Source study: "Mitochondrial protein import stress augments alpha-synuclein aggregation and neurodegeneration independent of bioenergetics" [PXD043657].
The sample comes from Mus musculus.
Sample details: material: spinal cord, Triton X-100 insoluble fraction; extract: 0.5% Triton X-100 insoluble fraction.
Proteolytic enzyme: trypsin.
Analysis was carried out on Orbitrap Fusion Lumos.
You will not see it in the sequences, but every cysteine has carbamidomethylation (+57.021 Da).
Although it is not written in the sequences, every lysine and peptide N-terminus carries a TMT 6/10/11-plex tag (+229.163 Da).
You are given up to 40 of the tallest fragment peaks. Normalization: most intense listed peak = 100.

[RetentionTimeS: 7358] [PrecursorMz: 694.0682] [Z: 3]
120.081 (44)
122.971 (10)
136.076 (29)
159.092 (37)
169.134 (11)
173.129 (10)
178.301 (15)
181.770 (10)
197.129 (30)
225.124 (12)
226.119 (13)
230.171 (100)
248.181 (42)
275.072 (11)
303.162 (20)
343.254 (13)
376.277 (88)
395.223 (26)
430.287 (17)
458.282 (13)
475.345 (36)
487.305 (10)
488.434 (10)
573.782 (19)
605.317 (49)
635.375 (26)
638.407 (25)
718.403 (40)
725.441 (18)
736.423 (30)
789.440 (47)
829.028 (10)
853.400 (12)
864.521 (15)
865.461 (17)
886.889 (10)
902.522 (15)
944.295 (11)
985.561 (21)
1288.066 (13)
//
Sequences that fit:
- EVM(ox)LALTVLETCVK - confident
Intensity explained: 52%; Observed mass: 2079.183 Da; Order not shown by the fragments: E1-V2, T7-L9
Identified fragments: 230.17 is whole tag, 376.28 is y1, 430.29 is a2, 458.28 is b2, 475.35 is y2, 605.32 is b3, 635.38 is y3, 718.40 is b4, 725.44 is b5-CH4SO, 736.42 is y4, 789.44 is b5, 865.46 is y5, 902.52 is b6, 985.56 is b7-H2O